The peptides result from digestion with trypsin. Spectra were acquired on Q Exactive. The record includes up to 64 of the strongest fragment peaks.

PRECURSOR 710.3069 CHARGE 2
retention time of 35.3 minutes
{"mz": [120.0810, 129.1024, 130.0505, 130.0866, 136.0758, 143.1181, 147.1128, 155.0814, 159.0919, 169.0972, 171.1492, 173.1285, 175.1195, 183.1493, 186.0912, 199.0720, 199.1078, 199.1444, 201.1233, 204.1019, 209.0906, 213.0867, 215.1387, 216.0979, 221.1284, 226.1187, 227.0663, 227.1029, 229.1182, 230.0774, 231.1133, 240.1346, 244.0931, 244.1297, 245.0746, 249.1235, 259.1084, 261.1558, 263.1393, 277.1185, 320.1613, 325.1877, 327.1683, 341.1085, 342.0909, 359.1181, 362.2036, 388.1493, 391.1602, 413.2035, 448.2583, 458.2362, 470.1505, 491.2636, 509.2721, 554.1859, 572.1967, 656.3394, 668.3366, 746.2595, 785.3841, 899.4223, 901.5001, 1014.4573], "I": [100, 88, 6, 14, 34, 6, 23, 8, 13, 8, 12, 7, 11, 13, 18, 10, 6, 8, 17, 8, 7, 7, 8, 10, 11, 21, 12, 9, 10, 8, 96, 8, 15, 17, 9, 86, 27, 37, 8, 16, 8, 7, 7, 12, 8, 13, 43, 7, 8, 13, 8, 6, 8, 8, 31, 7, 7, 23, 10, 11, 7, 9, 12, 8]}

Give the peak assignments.
F immonium (120.0810), y1-H2O (129.1024), y1-NH3 (130.0866), y1 (147.1128), int(TN) (216.0979), int(ED-H2O) (227.0663), int(DN) (230.0774), int(NE) (244.0931), y2-NH3 (244.1297), int(ED) (245.0746), a2 (249.1235), b2-H2O (259.1084), y2 (261.1558), b2 (277.1185), y5-NH3^2+ (320.1613), int(EDN-H2O) (341.1085), int(EDN) (359.1181), y3 (362.2036), b3-H2O (388.1493), int(NEF) (391.1602), y4-H2O (491.2636), y4 (509.2721), y5 (656.3394), b6-H2O (746.2595), y6 (785.3841), y7 (899.4223), y8 (1014.4573)

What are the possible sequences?
1. EFEDNEFFTNK (0.99)

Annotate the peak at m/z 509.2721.
The peak at m/z 509.2721 is assigned to y4, which represents the last 4 residues (FTNK), charge 1+.